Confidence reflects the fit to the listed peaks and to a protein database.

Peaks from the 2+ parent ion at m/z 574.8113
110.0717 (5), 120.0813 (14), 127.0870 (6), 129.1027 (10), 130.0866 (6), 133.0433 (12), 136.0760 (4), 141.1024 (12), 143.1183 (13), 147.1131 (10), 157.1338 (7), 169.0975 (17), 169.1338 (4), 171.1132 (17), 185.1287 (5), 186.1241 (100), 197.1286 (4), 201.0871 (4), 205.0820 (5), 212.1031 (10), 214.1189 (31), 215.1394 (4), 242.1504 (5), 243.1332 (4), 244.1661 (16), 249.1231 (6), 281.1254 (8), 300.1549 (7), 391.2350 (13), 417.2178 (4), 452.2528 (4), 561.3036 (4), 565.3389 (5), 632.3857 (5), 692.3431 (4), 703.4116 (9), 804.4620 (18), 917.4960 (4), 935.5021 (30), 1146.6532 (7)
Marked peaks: {"y1 +K": 147.1131, "y2 +P": 244.1661, "y3 +F": 391.2350, "y6 +ALQ": 703.4116, "y7 +T": 804.4620, "y8 +M": 935.5021, "b2 +NV": 214.1189, "y1-H2O": 129.1027, "y1-NH3": 130.0866, "y8-H2O": 917.4960, "a2": 186.1241, "int. AL-CO": 157.1338, "int. AL": 185.1287, "int. LQ": 242.1504, "int. MTAL": 417.2178, "imm F": 120.0813}
Proposed peptide: NVMTALQFPK
Estimated probability: 99%
Precursor error: +1.8 ppm | Matched intensity: 62% | Bonds covered: 6 of 9 | Residues the ladder does not order: N1-V2, A5-Q7

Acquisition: This one is from Homo sapiens. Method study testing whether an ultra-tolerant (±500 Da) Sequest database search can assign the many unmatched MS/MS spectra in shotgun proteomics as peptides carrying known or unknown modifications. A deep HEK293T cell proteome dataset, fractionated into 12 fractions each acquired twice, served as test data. Conditions of this sample: strain: HEK293T; material: cells; method: Q Exactive, data-dependent MS/MS. Digestion protease: trypsin. Frag. method: HCD.